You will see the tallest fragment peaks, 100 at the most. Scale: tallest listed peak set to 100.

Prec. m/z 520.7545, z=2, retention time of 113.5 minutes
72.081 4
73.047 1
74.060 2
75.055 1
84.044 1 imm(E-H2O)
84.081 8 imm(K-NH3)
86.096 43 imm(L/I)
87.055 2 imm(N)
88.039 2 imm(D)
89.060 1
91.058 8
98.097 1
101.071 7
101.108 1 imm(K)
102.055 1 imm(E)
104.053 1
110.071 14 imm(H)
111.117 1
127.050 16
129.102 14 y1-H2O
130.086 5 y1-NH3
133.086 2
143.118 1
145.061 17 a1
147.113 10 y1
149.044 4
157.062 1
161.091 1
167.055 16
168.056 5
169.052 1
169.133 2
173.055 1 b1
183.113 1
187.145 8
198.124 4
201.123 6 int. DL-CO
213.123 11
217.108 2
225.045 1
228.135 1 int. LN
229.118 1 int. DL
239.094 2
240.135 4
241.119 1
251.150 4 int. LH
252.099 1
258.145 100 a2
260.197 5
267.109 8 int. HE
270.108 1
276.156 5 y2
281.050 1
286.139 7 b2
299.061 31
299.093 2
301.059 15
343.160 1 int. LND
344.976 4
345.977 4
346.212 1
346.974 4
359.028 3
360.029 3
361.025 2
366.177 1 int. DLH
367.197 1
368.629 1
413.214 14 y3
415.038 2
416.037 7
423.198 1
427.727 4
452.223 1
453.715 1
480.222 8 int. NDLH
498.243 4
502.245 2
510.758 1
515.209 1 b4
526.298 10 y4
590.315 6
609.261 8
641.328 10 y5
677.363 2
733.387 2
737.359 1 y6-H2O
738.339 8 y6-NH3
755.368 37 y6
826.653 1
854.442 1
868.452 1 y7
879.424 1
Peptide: [Carbamidomethyl]-DLNDLHEK 65%; else D[Carbamidomethyl]LNDLHEK 20%
Neutral mass: 1039.494 Da

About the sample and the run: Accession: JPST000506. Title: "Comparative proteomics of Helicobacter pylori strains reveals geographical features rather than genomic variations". Conditions of this sample: organism: Helicobacter pylori. The sample was digested using trypsin.